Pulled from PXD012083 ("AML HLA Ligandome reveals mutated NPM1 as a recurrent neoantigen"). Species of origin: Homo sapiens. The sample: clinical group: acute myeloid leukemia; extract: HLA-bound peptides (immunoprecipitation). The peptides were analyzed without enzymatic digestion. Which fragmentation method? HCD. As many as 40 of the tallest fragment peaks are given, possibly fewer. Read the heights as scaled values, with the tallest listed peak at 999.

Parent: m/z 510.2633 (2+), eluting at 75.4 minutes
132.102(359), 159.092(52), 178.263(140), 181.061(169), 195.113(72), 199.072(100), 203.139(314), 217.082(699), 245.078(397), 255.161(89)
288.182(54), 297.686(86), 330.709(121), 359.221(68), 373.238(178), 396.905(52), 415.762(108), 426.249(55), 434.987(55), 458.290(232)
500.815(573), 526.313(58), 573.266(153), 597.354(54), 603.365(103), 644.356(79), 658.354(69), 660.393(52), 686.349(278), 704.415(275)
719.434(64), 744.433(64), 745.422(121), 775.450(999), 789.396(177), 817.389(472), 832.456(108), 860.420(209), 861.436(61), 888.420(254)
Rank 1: DEATRLMAL - very high
Formula: C42H74N12O15S; Monoisotopic mass: 1018.5117 Da; Mass error: +0.3 ppm; Share of listed intensity explained: 60%; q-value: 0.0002; Protein: Ribosomal biogenesis factor (RBIS, Q8N0T1); Residues whose order the peaks leave open: D1-E2
Annotated peaks: 132.10 [y1] | 203.14 [y2] | 603.37 [y5] | 704.42 [y6] | 775.45 [y7] | 245.08 [b2] | 573.27 [b5] | 686.35 [b6] | 817.39 [b7] | 888.42 [b8] | 217.08 [a2] | 658.35 [a6] | 789.40 [a7]